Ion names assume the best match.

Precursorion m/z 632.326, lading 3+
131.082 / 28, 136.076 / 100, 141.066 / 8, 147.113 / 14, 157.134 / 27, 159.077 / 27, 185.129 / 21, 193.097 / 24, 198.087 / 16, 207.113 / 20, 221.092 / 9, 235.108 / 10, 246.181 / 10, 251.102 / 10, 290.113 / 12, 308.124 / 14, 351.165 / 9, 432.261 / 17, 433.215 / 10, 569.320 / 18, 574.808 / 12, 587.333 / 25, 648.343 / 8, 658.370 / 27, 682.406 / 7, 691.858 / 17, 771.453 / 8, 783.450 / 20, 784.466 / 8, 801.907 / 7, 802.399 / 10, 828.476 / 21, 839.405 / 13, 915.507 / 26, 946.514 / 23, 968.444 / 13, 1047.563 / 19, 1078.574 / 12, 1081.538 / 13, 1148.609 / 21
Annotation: none made
Best match: not identified

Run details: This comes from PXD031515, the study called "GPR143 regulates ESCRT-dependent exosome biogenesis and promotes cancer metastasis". Organism(s): Homo sapiens. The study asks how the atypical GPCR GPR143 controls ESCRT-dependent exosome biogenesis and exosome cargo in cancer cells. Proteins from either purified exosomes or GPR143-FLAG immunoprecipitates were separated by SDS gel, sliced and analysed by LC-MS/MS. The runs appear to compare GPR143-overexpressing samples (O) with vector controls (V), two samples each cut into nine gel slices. Recorded on Q Exactive.